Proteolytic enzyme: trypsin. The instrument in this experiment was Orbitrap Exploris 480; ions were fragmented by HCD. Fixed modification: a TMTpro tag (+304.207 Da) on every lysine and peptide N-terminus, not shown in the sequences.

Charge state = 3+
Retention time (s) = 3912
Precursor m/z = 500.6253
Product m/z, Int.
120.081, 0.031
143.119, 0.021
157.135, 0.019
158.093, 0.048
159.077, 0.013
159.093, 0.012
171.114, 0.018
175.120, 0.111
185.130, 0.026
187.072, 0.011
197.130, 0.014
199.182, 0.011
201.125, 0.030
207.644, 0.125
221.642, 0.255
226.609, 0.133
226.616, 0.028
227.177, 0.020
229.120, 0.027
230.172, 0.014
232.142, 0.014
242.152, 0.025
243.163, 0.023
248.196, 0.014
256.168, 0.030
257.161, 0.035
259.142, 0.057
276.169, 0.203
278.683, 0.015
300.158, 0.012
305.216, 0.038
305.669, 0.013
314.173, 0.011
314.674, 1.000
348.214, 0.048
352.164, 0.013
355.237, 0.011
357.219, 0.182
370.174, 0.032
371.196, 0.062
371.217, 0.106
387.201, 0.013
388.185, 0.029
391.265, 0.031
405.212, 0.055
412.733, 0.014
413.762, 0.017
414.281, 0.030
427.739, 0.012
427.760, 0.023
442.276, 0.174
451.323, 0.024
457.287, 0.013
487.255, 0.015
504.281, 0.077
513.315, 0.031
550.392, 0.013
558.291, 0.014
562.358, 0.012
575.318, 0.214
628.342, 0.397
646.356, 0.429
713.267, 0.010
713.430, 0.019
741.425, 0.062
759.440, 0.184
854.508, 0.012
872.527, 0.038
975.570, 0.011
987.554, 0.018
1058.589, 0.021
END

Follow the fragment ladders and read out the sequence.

Precursor (3+) at m/z 500.6253: neutral mass 1498.854 Da.

Reading the y ions from the C-terminus, with water plus a proton (19.018) as the start:
y1 175.120: +156.102 = R
y2 276.169: +101.049 = T
y3 405.212: +129.043 = E
y4 504.281: +99.069 = V
y5 575.318: +71.037 = A
y6 646.356: +71.038 = A
y7 759.440: +113.084 = L/I
y8 872.527: +113.087 = L/I
y9 987.554: +115.027 = D
y10 1058.589: +71.035 = A
Remainder from the last y ion to MH+: 441.27 = H with the terminal +304.21

For the b series, read from the N-terminus and start from a proton (1.007):
b1 442.276: +441.269 = H with the terminal +304.21
b2 513.315: +71.039 = A
b3 628.342: +115.027 = D
b4 741.425: +113.083 = L/I
b5 854.508: +113.083 = L/I

It matches HADILAAVETR, which is 1498.843 Da by calculation. The mass differences alone cannot distinguish L from I.

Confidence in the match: 0.99
Peak identities: {"b3 2+": 314.674, "y6": 646.356, "b3": 628.342, "b1 2+": 221.642, "y5": 575.318, "y2": 276.169, "y7": 759.440, "b1": 442.276, "y1": 175.120, "b4 2+": 371.217, "y4": 504.281, "b4": 741.425, "internal AAVE": 371.196, "y2-NH3": 259.142, "y3": 405.212, "y1-NH3": 158.093, "y8": 872.527, "whole tag": 305.216, "b2 2+": 257.161, "b2": 513.315, "internal LAA": 256.168, "internal DI-CO": 201.125, "a1": 414.281, "y3-NH3": 388.185, "internal DI": 229.120, "internal LA": 185.130, "internal AAV": 242.152, "b5 2+": 427.760, "y10": 1058.589, "internal AV-CO": 143.119, "internal IL": 227.177, "internal LA-CO": 157.135, "a4": 713.430, "y9": 987.554, "internal AV": 171.114, "y4-NH3": 487.255, "y5-NH3": 558.291, "y3-H2O": 387.201, "b3-H2O 2+": 305.669, "internal AD-CO": 159.077, "internal ADI": 300.158, "b5": 854.508, "internal AD": 187.072, "internal LAAV": 355.237, "internal IL-CO": 199.182}